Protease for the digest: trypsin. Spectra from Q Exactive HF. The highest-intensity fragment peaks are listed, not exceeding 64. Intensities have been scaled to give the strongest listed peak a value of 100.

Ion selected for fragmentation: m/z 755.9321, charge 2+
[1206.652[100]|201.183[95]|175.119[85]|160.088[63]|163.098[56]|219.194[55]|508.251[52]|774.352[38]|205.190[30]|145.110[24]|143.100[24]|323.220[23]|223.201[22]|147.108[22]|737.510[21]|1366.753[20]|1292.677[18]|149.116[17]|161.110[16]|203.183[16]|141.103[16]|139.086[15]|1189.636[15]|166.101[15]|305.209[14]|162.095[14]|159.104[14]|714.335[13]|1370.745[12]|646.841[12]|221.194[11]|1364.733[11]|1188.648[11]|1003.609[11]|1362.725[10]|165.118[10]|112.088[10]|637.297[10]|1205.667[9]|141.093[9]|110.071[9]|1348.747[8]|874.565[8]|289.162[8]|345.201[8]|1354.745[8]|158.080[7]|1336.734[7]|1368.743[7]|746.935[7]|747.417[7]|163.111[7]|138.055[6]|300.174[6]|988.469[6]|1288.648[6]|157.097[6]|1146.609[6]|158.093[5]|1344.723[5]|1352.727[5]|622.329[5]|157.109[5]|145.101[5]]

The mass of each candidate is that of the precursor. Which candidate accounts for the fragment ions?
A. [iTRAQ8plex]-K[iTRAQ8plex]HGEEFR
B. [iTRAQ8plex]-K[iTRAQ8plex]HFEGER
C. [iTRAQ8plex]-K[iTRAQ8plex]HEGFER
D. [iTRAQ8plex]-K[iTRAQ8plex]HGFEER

C - [iTRAQ8plex]-K[iTRAQ8plex]HEGFER. Matching b and y ions: 6 for A, 6 for B, 8 for C and 6 for D.

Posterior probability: 98%
Assignments: 175.12 (y1) | 508.25 (y4) | 774.35 (y6) | 737.51 (b1) | 1003.61 (b3) | 112.09 (imm(R-NH3)) | 637.30 (y5) | 110.07 (imm(H)) | 874.57 (b2) | 1336.73 (b6) | 746.94 (parent-H2O 2+) | 747.42 (parent-NH3 2+) | 158.09 (y1-NH3) | 157.11 (y1-H2O)